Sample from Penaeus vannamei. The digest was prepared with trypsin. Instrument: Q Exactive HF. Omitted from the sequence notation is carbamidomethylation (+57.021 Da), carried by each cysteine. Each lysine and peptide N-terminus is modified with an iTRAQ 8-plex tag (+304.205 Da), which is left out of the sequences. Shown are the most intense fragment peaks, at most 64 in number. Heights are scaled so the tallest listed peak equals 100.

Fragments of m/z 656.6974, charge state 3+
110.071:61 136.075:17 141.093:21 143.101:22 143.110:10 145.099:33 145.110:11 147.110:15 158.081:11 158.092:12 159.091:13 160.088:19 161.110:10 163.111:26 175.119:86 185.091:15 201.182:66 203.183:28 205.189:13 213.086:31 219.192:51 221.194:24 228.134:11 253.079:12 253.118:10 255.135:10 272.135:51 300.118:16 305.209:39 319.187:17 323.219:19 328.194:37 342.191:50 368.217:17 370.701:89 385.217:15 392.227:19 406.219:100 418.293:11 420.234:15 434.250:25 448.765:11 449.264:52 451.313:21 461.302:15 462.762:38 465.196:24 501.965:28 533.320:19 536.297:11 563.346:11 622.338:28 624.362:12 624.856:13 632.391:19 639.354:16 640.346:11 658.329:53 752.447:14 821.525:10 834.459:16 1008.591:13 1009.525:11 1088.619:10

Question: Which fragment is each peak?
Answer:
mz,ion
253.12,y2
465.20,y4
449.26,b2
342.19,b4²⁺
370.70,b5²⁺
406.22,b6²⁺
462.76,b7²⁺
536.30,b8²⁺
752.45,b9²⁺
300.12,internal PDS
110.07,imm. H
305.21,intact tag

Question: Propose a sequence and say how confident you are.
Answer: {"SGPHGALFKPDSF": "99%"}

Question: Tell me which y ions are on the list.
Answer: y2 and y4.

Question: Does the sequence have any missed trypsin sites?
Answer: The peptide contains none.

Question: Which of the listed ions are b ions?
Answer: b2, b4, b5, b6, b7, b8 and b9.